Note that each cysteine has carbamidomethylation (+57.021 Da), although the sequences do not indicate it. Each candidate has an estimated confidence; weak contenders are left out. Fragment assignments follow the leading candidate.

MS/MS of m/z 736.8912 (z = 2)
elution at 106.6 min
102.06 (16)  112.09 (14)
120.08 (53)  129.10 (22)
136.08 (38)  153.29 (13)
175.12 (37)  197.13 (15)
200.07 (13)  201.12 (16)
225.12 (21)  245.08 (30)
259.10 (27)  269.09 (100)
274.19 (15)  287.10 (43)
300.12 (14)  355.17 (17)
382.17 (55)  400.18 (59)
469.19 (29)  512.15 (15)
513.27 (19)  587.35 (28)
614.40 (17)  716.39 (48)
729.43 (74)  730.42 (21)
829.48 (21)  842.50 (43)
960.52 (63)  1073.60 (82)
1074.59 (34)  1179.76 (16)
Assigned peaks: 274.19 (y2 +RV) | 587.35 (y5 +ALE) | 716.39 (y6 +E) | 829.48 (y7 +L) | 960.52 (y8 +M) | 1073.60 (y9 +I) | 200.07 (b2 +(fo)-GN) | 287.10 (b3 +S) | 400.18 (b4 +I) | 513.27 (b5 +I) | 269.09 (b3-H2O) | 382.17 (b4-H2O) | 259.10 (a3) | 201.12 (internal-SI) | 102.06 (immonium E) | 112.09 (immonium R-NH3)
Leading candidate: (fo)-GNSIIMLEALERV
P(correct): 0.90
Formula: C63H109N17O21S
Theoretical neutral mass: 1471.7705 Da
Precursor mass error: -1.8 ppm
Bonds covered: 8 of 12
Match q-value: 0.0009

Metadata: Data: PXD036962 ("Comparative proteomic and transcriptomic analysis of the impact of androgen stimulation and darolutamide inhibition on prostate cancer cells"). The sample was sourced from Homo sapiens. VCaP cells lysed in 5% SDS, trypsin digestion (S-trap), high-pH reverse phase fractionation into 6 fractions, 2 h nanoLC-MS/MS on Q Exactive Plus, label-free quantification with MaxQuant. Experimental condition: strain: VCaP; material: prostate cancer cell line. The proteins had been digested by trypsin. Measured on Q Exactive Plus (HCD).